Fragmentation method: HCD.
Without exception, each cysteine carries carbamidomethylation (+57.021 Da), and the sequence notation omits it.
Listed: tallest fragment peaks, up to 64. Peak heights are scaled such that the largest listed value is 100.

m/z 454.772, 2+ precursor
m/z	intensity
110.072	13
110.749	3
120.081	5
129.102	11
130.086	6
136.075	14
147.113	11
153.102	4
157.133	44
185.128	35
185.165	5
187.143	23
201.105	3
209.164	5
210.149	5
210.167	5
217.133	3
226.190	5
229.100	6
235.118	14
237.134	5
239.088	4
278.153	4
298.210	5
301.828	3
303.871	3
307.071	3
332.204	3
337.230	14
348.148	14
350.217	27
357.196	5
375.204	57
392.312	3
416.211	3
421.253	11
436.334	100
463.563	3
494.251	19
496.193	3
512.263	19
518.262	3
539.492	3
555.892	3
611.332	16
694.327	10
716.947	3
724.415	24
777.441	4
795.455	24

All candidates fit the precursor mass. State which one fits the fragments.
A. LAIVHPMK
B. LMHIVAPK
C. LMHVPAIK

Choice A (LAIVHPMK). b and y ion matches: 9 for A, 2 for B and 2 for C.

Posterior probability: 99%
Assignments: 375.20 -> y3 | 157.13 -> a2 | 185.13 -> b2 | 350.22 -> int. IVH | 724.42 -> y6 | 795.46 -> y7 | 494.25 -> y4-H2O | 512.26 -> y4 | 611.33 -> y5 | 235.12 -> int. HP | 110.07 -> Imm-H | 129.10 -> y1-H2O | 147.11 -> y1 | 421.25 -> int. AIVH | 130.09 -> y1-NH3 | 229.10 -> int. PM | 237.13 -> int. VH | 298.21 -> b3 | 357.20 -> y3-H2O | 278.15 -> y2 | 201.11 -> int. PM-CO